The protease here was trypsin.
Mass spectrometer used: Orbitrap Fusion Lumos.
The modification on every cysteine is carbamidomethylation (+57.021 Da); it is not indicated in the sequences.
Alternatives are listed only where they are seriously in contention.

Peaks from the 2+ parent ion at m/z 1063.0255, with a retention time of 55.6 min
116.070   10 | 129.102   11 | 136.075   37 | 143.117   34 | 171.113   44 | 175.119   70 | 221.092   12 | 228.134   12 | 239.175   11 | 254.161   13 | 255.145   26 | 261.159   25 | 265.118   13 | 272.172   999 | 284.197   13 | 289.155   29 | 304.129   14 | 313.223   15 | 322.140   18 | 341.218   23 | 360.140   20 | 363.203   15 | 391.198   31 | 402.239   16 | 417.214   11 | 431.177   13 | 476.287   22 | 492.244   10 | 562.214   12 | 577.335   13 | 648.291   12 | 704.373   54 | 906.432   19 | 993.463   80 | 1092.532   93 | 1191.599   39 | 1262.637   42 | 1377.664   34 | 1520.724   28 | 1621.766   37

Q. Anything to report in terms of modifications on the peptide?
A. Affirmative: methylation on E7.

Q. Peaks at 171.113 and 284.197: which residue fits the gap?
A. A gap of 113.084 fits leucine or isoleucine (L/I), residue mass 113.084.

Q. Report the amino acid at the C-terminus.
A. Arginine, written R.

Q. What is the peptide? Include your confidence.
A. GILGYTE(+14.02)DAVVSSDFLGDPR
P(correct): 0.90

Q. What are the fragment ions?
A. 175.119 -> y1, 272.172 -> y2, 704.373 -> y6, 906.432 -> y8, 993.463 -> y9, 1092.532 -> y10, 1191.599 -> y11, 1262.637 -> y12, 1377.664 -> y13, 1520.724 -> y14, 1621.766 -> y15, 171.113 -> b2, 284.197 -> b3, 341.218 -> b4, 254.161 -> y2-H2O, 255.145 -> y2-NH3, 143.117 -> a2, 313.223 -> a4, 221.092 -> int. GY, 261.159 -> int. FL, 265.118 -> int. YT, 304.129 -> int. GYT-H2O, 322.140 -> int. GYT, 360.140 -> int. TE(+14.02)D, 431.177 -> int. TE(+14.02)DA, 136.075 -> immonium Y

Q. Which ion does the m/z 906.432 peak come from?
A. m/z 906.432 corresponds to y8, i.e. the last 8 residues (SDFLGDPR), charge 1+.

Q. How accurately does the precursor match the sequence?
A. The m/z calculates to 1063.0260, so the error is -0.5 ppm.

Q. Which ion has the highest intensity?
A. The peak at m/z 272.172 is the ion y2, which here means the last 2 residues (PR), charge 1+.

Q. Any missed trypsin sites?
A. Missed cleavages: none.